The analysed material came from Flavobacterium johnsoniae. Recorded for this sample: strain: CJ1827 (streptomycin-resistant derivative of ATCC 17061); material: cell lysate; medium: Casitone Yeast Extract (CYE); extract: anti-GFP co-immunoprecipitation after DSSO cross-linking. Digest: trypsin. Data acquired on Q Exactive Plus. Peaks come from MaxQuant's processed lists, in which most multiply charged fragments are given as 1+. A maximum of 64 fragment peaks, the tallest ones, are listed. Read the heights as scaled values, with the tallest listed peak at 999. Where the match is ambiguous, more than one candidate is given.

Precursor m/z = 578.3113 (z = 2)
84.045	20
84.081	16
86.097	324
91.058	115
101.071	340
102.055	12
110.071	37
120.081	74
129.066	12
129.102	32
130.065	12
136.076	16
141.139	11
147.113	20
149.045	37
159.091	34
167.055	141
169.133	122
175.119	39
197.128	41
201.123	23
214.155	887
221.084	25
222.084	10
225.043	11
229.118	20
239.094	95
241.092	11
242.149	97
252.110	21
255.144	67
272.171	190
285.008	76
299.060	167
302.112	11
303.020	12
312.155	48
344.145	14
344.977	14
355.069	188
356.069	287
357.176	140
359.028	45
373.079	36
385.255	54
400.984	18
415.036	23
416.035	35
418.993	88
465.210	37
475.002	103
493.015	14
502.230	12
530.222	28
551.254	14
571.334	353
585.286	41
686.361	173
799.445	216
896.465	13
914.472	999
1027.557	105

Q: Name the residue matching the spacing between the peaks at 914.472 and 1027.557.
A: The step is 113.085; leucine or isoleucine (L/I) has residue mass 113.084 and matches it.

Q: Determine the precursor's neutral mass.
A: From (m/z − 1.00728) × 2 we get 1154.608 Da.

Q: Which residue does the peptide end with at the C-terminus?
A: That is arginine (R).

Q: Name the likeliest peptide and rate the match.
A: (cam)-AIDLDWIPR
Confidence: 90%

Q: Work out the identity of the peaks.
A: immonium L/I 86.097, a1 101.071, b1 129.066, immonium W 159.091, y1 175.119, int. ID-28 201.123, a2 214.155, int. ID 229.118, b2 242.149, y2-17 255.144, y2 272.171, int. DW 302.112, int. DLD 344.145, b3 357.176, y3 385.255, int. DLDW 530.222, y4 571.334, b5 585.286, y5 686.361, y6 799.445, y7-18 896.465, y7 914.472, y8 1027.557

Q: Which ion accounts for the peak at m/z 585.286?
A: At m/z 585.286 the ion is b5, which denotes the first 5 residues (AIDLD), charge 1+.